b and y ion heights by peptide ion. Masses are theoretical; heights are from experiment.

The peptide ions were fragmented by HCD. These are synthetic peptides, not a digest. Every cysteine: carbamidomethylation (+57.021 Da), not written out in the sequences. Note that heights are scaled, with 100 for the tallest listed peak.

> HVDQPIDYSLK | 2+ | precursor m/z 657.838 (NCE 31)
```text
m/z=147.113, I=85 (y1)
m/z=237.135, I=100 (b2)
m/z=260.197, I=8 (y2)
m/z=289.140, I=6 (b5²⁺)
m/z=313.163, I=14 (y5²⁺)
m/z=345.682, I=4 (b6²⁺)
m/z=347.229, I=14 (y3)
m/z=352.162, I=16 (b3)
m/z=403.196, I=5 (b7²⁺)
m/z=480.220, I=19 (b4)
m/z=510.292, I=45 (y4)
m/z=528.243, I=21 (b9²⁺)
m/z=690.357, I=10 (b6)
m/z=805.384, I=28 (b7)
m/z=835.456, I=20 (y7)
m/z=963.515, I=12 (y8)
m/z=1055.479, I=22 (b9)
m/z=1078.542, I=54 (y9)
m/z=1177.610, I=3 (y10)
```

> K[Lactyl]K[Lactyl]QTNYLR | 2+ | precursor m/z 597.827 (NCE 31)
```text
m/z=175.119, I=38 (y1)
m/z=288.203, I=11 (y2)
m/z=401.239, I=18 (b2)
m/z=451.266, I=15 (y3)
m/z=497.769, I=4 (y7²⁺)
m/z=529.298, I=16 (b3)
m/z=565.309, I=8 (y4)
m/z=630.346, I=4 (b4)
m/z=666.357, I=42 (y5)
m/z=744.389, I=4 (b5)
m/z=794.416, I=100 (y6)
m/z=907.452, I=3 (b6)
m/z=994.532, I=32 (y7)
```

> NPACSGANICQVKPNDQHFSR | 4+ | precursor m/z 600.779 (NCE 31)
```text
m/z=175.119, I=15 (y1)
m/z=205.113, I=1 (y3²⁺)
m/z=212.103, I=64 (b2)
m/z=262.151, I=13 (y2)
m/z=273.643, I=16 (y4²⁺)
m/z=283.140, I=27 (b3)
m/z=337.672, I=10 (y5²⁺)
m/z=395.186, I=2 (y6²⁺)
m/z=409.219, I=32 (y3)
m/z=443.171, I=8 (b4)
m/z=452.207, I=3 (y7²⁺)
m/z=452.565, I=1 (y11³⁺)
m/z=500.733, I=48 (y8²⁺)
m/z=505.909, I=35 (y12³⁺)
m/z=543.604, I=16 (y13³⁺)
m/z=546.278, I=24 (y4)
m/z=564.781, I=48 (y9²⁺)
m/z=581.618, I=15 (y14³⁺)
m/z=587.224, I=7 (b6)
m/z=605.297, I=6 (y15³⁺)
m/z=614.315, I=21 (y10²⁺)
m/z=624.304, I=16 (y16³⁺)
m/z=653.315, I=19 (y17³⁺)
m/z=658.261, I=18 (b7)
m/z=674.337, I=24 (y5)
m/z=678.344, I=22 (y11²⁺)
m/z=706.658, I=9 (y18³⁺)
m/z=730.337, I=1 (y19³⁺)
m/z=749.350, I=6 (b14²⁺)
m/z=758.360, I=100 (y12²⁺)
m/z=762.688, I=2 (y20³⁺)
m/z=772.304, I=19 (b8)
m/z=789.364, I=5 (y6)
m/z=814.902, I=19 (y13²⁺)
m/z=871.923, I=26 (y14²⁺)
m/z=885.388, I=3 (b9)
m/z=903.407, I=6 (y7)
m/z=907.442, I=9 (y15²⁺)
m/z=935.952, I=17 (y16²⁺)
m/z=979.469, I=20 (y17²⁺)
m/z=1000.460, I=78 (y8)
m/z=1045.419, I=2 (b10)
m/z=1059.484, I=1 (y18²⁺)
m/z=1128.554, I=12 (y9)
m/z=1173.478, I=1 (b11)
m/z=1227.623, I=3 (y10)
m/z=1355.682, I=2 (y11)
m/z=1400.641, I=1 (b13)
m/z=1515.712, I=1 (y12)
```

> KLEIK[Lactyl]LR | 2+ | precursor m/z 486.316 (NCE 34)
```text
m/z=175.119, I=24 (y1)
m/z=242.186, I=5 (b2)
m/z=288.203, I=8 (y2)
m/z=371.229, I=3 (b3)
m/z=484.313, I=2 (b4)
m/z=488.319, I=14 (y3)
m/z=601.403, I=30 (y4)
m/z=730.446, I=100 (y5)
m/z=797.513, I=1 (b6)
m/z=843.530, I=89 (y6)
```

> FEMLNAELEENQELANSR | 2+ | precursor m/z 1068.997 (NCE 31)
```text
m/z=175.119, I=16 (y1)
m/z=262.151, I=20 (y2)
m/z=277.118, I=100 (b2)
m/z=376.194, I=29 (y3)
m/z=408.159, I=65 (b3)
m/z=447.231, I=49 (y4)
m/z=521.243, I=10 (b4)
m/z=560.315, I=28 (y5)
m/z=635.286, I=9 (b5)
m/z=689.358, I=19 (y6)
m/z=706.323, I=20 (b6)
m/z=808.879, I=1 (y14²⁺)
m/z=817.416, I=29 (y7)
m/z=835.365, I=11 (b7)
m/z=865.421, I=4 (y15²⁺)
m/z=931.459, I=40 (y8)
m/z=948.450, I=10 (b8)
m/z=1060.502, I=52 (y9)
m/z=1077.492, I=3 (b9)
m/z=1189.544, I=46 (y10)
m/z=1206.535, I=1 (b10)
m/z=1302.628, I=55 (y11)
m/z=1320.578, I=3 (b11)
m/z=1431.671, I=36 (y12)
m/z=1448.636, I=1 (b12)
m/z=1502.708, I=28 (y13)
m/z=1616.751, I=29 (y14)
m/z=1690.763, I=1 (b14)
m/z=1729.835, I=1 (y15)
m/z=1875.843, I=2 (b16)
```

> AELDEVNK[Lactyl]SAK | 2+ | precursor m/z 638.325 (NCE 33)
```text
m/z=147.113, I=33 (y1)
m/z=201.087, I=89 (b2)
m/z=218.150, I=8 (y2)
m/z=305.182, I=18 (y3)
m/z=310.174, I=2 (y5²⁺)
m/z=314.171, I=6 (b3)
m/z=429.198, I=6 (b4)
m/z=505.298, I=20 (y4)
m/z=538.285, I=3 (y9²⁺)
m/z=558.241, I=8 (b5)
m/z=619.341, I=54 (y5)
m/z=718.409, I=43 (y6)
m/z=847.452, I=59 (y7)
m/z=962.479, I=100 (y8)
m/z=971.468, I=2 (b8)
m/z=1075.563, I=88 (y9)
```

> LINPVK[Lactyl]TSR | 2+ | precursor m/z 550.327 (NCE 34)
```text
m/z=175.119, I=13 (y1)
m/z=227.175, I=28 (b2)
m/z=262.151, I=6 (y2)
m/z=331.695, I=2 (y5²⁺)
m/z=341.218, I=8 (b3)
m/z=363.199, I=11 (y3)
m/z=380.222, I=33 (y6²⁺)
m/z=437.243, I=7 (y7²⁺)
m/z=563.315, I=23 (y4)
m/z=662.383, I=11 (y5)
m/z=759.436, I=100 (y6)
m/z=873.479, I=100 (y7)
m/z=986.563, I=5 (y8)
```

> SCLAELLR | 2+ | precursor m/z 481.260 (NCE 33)
```text
m/z=175.119, I=28 (y1)
m/z=248.070, I=48 (b2)
m/z=288.203, I=7 (y2)
m/z=361.154, I=7 (b3)
m/z=401.287, I=16 (y3)
m/z=530.330, I=24 (y4)
m/z=601.367, I=92 (y5)
m/z=714.451, I=100 (y6)
m/z=874.482, I=2 (y7)
```

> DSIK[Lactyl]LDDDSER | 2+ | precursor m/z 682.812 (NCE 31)
```text
m/z=175.119, I=17 (y1)
m/z=203.066, I=18 (b2)
m/z=304.162, I=4 (y2)
m/z=316.150, I=10 (b3)
m/z=391.194, I=16 (y3)
m/z=506.221, I=23 (y4)
m/z=516.266, I=20 (b4)
m/z=525.241, I=18 (y8²⁺)
m/z=581.783, I=8 (y9²⁺)
m/z=621.247, I=23 (y5)
m/z=625.299, I=1 (y10²⁺)
m/z=629.350, I=1 (b5)
m/z=736.274, I=72 (y6)
m/z=744.377, I=1 (b6)
m/z=849.358, I=100 (y7)
m/z=974.431, I=1 (b8)
m/z=1049.475, I=66 (y8)
m/z=1162.559, I=3 (y9)
```

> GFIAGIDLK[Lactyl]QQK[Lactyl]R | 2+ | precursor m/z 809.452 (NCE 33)
```text
m/z=175.119, I=27 (y1)
m/z=205.097, I=30 (b2)
m/z=318.181, I=31 (b3)
m/z=375.235, I=11 (y2)
m/z=389.218, I=6 (b4)
m/z=446.240, I=14 (b5)
m/z=503.294, I=15 (y3)
m/z=631.352, I=32 (y4)
m/z=831.468, I=44 (y5)
m/z=944.552, I=38 (y6)
m/z=1059.579, I=100 (y7)
m/z=1172.663, I=23 (y8)
m/z=1229.685, I=91 (y9)
m/z=1300.722, I=60 (y10)
m/z=1413.806, I=3 (y11)
```